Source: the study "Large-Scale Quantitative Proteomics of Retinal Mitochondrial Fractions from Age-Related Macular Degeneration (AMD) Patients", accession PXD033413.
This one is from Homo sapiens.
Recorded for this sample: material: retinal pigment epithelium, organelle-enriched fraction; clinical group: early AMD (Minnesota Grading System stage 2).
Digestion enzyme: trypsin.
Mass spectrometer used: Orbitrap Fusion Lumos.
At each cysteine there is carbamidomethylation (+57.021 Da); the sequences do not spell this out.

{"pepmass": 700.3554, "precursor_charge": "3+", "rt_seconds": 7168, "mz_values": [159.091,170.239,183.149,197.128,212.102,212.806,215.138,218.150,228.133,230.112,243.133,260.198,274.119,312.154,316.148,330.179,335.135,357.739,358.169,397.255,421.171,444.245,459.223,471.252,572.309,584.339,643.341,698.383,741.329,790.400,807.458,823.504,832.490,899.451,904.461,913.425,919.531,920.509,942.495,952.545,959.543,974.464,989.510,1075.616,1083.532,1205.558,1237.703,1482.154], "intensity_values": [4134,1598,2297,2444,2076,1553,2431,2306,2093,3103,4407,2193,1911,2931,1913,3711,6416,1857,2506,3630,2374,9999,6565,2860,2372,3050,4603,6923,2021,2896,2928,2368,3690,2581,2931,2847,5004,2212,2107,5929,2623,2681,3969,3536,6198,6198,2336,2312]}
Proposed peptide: TQQLLNPVDWNFAQPEAK (high)
Formula: C95H143N25O29 | Monoisotopic mass: 2098.0484 Da | Mass error: -1.9 ppm | Explained intensity: 39% | Bond coverage: 12 of 17 | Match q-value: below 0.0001 | Protein's organism: Homo sapiens | Precursor neutral mass: 2098.044 Da
Labelled peaks: W immonium = 159.091, b2-18 = 212.102, y2 = 218.150, b2 = 230.112, int. PVD = 312.154, a3 = 330.179, b3 = 358.169, y4 = 444.245, b4 = 471.252, y5 = 572.309, b5 = 584.339, y6 = 643.341, b6 = 698.383, y7 = 790.400, y8 = 904.461, y10 = 1205.558